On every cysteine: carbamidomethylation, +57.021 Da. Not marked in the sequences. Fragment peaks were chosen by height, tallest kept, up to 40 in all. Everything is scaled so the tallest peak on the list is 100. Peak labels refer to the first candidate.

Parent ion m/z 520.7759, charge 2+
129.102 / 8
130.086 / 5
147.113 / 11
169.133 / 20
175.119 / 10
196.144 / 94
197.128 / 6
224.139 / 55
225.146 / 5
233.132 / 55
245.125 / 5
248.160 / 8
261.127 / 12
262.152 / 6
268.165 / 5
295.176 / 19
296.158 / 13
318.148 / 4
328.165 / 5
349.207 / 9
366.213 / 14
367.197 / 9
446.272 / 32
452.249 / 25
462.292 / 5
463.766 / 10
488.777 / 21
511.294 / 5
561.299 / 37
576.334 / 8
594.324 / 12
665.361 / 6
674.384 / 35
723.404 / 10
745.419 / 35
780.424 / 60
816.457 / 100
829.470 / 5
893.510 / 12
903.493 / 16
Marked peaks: [(147.11, "y1 +K"), (248.16, "y2 +T"), (349.21, "y3 +T"), (462.29, "y4 +L"), (576.33, "y5 +N"), (723.40, "y6 +F"), (780.42, "y7 +G"), (893.51, "y8 +L"), (261.13, "b2 +M[+15.9949]L"), (318.15, "b3 +G"), (129.10, "y1-18"), (130.09, "y1-17"), (197.13, "b2-64"), (233.13, "a2"), (488.78, "parent-64^2")]
Peptide candidates:
1. M[+15.9949]LGFNLTTK - 0.99
Modifications: oxidation on M1
Calculated monoisotopic mass: 1039.5372 Da
Error: +0.0 ppm
Share of listed intensity explained: 29%
Neutral mass: 1039.537 Da
Residues the ladder does not order: none

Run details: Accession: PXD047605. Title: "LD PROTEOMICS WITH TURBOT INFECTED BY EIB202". Organism of origin: Scophthalmus maximus. The digesting enzyme was trypsin. Fragmentation: HCD; instrument: Q Exactive HF.